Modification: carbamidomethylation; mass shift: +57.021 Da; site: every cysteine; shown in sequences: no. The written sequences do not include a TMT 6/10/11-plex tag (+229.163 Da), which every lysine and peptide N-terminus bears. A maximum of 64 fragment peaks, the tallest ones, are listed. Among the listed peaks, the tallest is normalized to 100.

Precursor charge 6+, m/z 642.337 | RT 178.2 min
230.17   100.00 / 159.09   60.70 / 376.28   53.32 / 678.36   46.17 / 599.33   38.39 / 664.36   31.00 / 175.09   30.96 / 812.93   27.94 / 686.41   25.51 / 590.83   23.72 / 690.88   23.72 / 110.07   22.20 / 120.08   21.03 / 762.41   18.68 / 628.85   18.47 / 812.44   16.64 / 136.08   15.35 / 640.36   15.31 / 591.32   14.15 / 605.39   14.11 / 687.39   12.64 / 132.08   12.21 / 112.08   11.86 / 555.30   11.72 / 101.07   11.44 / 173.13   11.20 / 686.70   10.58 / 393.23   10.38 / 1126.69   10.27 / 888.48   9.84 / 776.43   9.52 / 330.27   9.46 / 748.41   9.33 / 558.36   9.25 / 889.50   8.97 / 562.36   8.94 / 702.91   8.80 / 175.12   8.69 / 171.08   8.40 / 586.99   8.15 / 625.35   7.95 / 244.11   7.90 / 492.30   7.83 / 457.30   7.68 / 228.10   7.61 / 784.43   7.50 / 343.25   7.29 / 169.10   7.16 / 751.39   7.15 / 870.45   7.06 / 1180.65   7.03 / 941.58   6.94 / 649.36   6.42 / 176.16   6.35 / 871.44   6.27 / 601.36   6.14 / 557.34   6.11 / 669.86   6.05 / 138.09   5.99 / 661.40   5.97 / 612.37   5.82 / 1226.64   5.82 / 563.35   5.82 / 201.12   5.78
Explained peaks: intact tag 230.17 | imm. W 159.09 | b10++ 678.36 | b8++ 599.33 | b13++ 812.93 | y7++ 590.83 | y9++ 690.88 | b12++ 762.41 | y11++ 812.44 | imm. Y 136.08 | y8++ 640.36 | b3+ 605.39 | b1+ 393.23 | y1+ 175.12 | b2+ 492.30 | b14++ 870.45 | y7+ 1180.65 | b10-NH3++ 669.86
What it could be:
* YVLTGRYDSAPATDGSGTALGWTVAWKNNYR (confidence 0.90)
Modifications: only the fixed ones; Chemical formula: C168[13C]8H264N44[15N]2O51; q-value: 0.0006; Measured neutral mass: 3847.978 Da; Order taken from the database: T4-D8, S9-A10, P11-A12, G15-L20, G21-W22, A25-Y30

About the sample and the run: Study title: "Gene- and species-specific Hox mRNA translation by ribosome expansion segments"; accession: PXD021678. Sample: Mus musculus. 4xS1m aptamer RNA affinity pulldown from cryomilled lysates, RNase A elution, reduction/alkylation, trypsin digestion, C18 desalting, TMT 6plex labelling; nano-UPLC C18 180 min gradient, Orbitrap Elite data-dependent top-15 HCD. Sample details: strain: C3H/10T1/2; material: cell lysate; extract: 4xS1m aptamer RNA pulldown, RNase A eluate. The digestion used trypsin. Instrument: LTQ Orbitrap Elite (fragmentation by HCD).